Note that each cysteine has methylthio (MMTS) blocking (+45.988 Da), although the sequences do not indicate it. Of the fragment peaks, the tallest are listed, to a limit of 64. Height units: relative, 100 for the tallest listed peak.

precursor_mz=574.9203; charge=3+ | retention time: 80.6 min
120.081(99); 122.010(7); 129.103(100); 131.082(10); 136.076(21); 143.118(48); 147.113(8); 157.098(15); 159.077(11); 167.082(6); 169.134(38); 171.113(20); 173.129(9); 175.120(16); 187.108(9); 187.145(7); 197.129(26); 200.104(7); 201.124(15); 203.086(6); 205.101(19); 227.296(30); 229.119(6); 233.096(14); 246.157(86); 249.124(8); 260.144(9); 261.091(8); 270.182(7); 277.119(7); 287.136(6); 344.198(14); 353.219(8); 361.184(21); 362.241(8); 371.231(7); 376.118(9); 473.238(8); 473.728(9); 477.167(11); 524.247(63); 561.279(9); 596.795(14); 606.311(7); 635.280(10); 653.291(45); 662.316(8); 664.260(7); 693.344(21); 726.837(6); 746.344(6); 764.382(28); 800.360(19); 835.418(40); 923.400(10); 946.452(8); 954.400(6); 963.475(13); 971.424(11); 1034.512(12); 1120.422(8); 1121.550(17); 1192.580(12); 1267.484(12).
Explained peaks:
- y1+, 175.120
- y2+, 246.157
- y3+, 361.184
- y4+, 524.247
- y5+, 653.291
- y6+, 800.360
- y8+, 971.424
- y9+, 1120.422
- y10+, 1267.484
- b2+, 260.144
- b8+, 923.400
- y5-H2O+, 635.280
- y8-NH3+, 954.400
- int. PVF, 344.198
- int. PVFCGN, 664.260
- imm. F, 120.081
- imm. Y, 136.076
Best match: MKPVFCGNFEYDAR [secure]
Modifications: only the fixed ones; Molecular formula: C76H111N19O21S3; Mass error: +1.5 ppm; Share of listed intensity explained: 39%; Bonds covered: 10 of 13; Observed mass: 1721.739 Da

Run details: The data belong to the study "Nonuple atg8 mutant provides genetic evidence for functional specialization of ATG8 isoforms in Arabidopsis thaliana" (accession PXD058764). The analysed material came from Arabidopsis thaliana. The sample: strain: Col-0; material: seedlings, 7-day-old; extract: streptavidin pull-down of biotinylated proteins, on-bead trypsin digest. The enzyme used for digestion was trypsin. The measurements used Orbitrap Exploris 480 as the mass spectrometer and HCD for fragmentation.